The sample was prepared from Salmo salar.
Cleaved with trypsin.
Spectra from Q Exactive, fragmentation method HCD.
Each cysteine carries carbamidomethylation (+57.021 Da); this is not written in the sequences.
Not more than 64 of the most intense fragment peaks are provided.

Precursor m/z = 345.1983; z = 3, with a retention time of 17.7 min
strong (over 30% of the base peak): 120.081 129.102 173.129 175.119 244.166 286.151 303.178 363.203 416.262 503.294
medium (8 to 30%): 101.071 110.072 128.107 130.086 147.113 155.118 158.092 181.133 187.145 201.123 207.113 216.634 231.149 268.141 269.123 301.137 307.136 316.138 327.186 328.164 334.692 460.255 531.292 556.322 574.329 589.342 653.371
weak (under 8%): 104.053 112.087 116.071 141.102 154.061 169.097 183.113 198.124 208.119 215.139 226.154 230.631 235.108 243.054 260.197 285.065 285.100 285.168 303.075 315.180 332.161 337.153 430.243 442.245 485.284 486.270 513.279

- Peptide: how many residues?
  Its length is 9 residues.

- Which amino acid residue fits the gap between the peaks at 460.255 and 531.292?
  The distance between the peaks is 71.037, which fits the residue mass of alanine (A), 71.037.

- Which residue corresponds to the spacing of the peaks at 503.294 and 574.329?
  They sit 71.035 apart, and that matches alanine (A) (residue mass 71.037).

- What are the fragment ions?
  101.071 imm Q; 112.087 imm R-NH3; 120.081 imm F; 141.102 int(PA-CO); 158.092 y1-NH3; 169.097 int(PA); 173.129 int(SL-CO); 175.119 y1; 183.113 int(SL-H2O); 198.124 b2-H2O; 201.123 int(SL); 207.113 int(SF-CO); 230.631 b4 2+; 235.108 int(SF); 285.168 y2-H2O; 286.151 y2-NH3; 303.178 y2; 327.186 y6-H2O 2+; 332.161 int(SFP); 363.203 b3; 416.262 y3; 442.245 b4-H2O; 460.255 b4; 485.284 y4-H2O; 486.270 y4-NH3; 503.294 y4; 513.279 b5-H2O; 531.292 b5; 556.322 y5-H2O; 574.329 y5; 653.371 y6-H2O

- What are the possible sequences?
  KSFPASLQR (prob. 0.99)

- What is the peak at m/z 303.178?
  At m/z 303.178 the ion is y2, which denotes the last 2 residues (QR), charge 1+.

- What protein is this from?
  Complement C3 (LOC106595495, A0A1S3QRL5), residues 297 to 305; number of other genes with the same peptide: 3.

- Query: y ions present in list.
  y1, y2, y3, y4 and y5.

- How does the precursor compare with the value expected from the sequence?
  Error in ppm: +1.4 (calculated m/z 345.1978).